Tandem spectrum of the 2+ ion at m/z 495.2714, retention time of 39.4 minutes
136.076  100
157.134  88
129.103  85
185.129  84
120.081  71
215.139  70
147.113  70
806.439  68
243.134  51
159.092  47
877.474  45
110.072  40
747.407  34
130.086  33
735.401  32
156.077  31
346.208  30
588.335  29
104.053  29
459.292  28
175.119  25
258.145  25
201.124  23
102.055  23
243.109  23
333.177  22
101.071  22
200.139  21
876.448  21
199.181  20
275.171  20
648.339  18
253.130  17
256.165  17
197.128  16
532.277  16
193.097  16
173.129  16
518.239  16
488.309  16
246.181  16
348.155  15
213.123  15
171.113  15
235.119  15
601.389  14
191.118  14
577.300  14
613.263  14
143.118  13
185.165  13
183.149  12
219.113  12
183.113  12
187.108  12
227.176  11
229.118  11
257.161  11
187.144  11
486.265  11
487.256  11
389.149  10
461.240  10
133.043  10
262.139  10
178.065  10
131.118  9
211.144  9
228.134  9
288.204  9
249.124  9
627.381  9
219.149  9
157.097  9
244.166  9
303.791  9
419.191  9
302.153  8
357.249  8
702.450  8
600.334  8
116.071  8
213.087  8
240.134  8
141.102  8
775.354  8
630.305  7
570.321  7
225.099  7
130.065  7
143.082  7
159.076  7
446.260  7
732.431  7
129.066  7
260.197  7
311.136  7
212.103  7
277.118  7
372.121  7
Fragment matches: y1 at 147.113 | y2 at 262.139 | y3 at 333.177 | y4 at 446.260 | y5 at 577.300 | y6 at 648.339 | y7 at 747.407 | y8 at 876.448 | b2 at 243.134 | y1-H2O at 129.103 | y1-NH3 at 130.086 | a2 at 215.139 | parent-H2O++ at 486.265 | Imm-E at 102.055 | Imm-M at 104.053
First choice: LEVAMIADK [confident, 99%]
Molecular formula: C43H76N10O14S; Monoisotopic mass: 988.5263 Da; Error: +1.9 ppm; Intensity explained: 24%; Source protein: A disintegrin and metalloproteinase with thrombospondin motifs 6-like (LOC116295527, A0A6P8I2U8); Specificity: one end was not made by the enzyme

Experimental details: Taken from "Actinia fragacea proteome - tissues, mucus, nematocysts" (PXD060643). The biological source of the sample is Actinia fragacea. Recorded for this sample: extract: SDT buffer protein extract, trypsin digest. Digestion enzyme: trypsin. Mass spectrometer: Q Exactive HF. Fragmentation method: HCD.